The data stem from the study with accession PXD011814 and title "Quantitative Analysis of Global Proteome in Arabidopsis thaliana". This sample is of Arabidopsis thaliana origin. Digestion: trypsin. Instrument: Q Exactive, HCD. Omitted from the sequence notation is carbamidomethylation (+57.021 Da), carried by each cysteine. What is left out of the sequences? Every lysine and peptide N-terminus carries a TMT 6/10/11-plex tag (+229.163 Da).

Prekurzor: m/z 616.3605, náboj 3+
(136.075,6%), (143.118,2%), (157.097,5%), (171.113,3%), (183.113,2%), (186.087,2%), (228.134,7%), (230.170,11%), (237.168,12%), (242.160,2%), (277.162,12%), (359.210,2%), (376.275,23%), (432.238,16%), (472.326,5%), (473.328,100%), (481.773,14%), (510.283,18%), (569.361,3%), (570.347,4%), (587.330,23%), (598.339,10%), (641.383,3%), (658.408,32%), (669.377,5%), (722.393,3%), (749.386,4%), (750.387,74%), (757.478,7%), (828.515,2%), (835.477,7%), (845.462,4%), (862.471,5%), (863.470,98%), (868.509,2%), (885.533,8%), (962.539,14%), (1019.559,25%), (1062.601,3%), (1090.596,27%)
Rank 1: ELDYLVGAVANPK
Confidence: 99%
Mods: only the fixed ones | Matched intensity: 81% | Backbone bonds with an ion: 9 of 12 | Measured neutral mass: 1846.060 Da | Order not shown by the fragments: L2-Y4, A10-N11
Assignments: 376.275 -> y1; 473.328 -> y2; 237.168 -> y2^2; 658.408 -> y4; 757.478 -> y5; 828.515 -> y6; 885.533 -> y7; 359.210 -> b1; 750.387 -> b4; 863.470 -> b5; 962.539 -> b6; 1019.559 -> b7; 1090.596 -> b8; 569.361 -> y3-H2O; 570.347 -> y3-NH3; 641.383 -> y4-NH3; 868.509 -> y7-NH3; 845.462 -> b5-H2O; 722.393 -> a4; 835.477 -> a5; 1062.601 -> a8; 143.118 -> AV-CO internal; 157.097 -> VG internal; 171.113 -> AV internal; 186.087 -> AN internal; 228.134 -> VGA internal; 136.075 -> Y immonium; 230.170 -> intact tag